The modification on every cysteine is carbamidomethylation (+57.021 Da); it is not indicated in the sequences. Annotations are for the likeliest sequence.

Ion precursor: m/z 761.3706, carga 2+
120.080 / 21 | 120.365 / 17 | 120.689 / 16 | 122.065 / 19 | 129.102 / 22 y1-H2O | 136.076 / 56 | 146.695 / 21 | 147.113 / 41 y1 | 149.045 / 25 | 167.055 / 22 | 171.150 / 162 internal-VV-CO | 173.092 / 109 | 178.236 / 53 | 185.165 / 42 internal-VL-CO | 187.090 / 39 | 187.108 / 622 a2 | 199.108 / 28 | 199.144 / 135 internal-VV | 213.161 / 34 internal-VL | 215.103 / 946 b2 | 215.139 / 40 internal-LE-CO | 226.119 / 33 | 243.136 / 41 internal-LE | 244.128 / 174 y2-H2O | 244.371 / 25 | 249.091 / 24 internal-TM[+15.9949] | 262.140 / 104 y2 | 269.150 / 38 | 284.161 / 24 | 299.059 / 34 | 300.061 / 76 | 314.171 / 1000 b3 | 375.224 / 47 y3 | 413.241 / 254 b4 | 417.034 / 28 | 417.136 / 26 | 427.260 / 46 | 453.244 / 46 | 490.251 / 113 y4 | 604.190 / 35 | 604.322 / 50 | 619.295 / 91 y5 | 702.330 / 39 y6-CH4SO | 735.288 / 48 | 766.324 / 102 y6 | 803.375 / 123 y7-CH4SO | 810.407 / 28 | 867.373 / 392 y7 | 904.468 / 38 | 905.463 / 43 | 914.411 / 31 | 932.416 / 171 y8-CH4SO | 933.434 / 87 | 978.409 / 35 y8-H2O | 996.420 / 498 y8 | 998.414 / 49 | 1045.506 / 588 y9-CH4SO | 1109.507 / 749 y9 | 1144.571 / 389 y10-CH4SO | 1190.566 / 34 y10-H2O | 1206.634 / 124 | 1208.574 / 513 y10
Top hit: DVVVLETM[+15.9949]EDIDK
Posterior probability: 99%
Other possibilities: -
PTMs: oxidation on M8
Chemical formula: C64H108N14O26S
Calculated mass: 1520.7280 Da
Precursor error: -0.9 ppm
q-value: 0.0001
Stretches of unproven order: D1-V2

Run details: Species listed for the study: Spodoptera frugiperda and Trichoplusia ni. Recorded for this sample: strain: High Five; material: cells; extract: tryptic peptides, high pH reversed-phase prefractionated; method: MaxQuant Andromeda peak list, HCD FTMS. enzyme=trypsin. These are deconvoluted peaks, so an ion of higher charge, the precursor included, can appear at its 1+ m/z.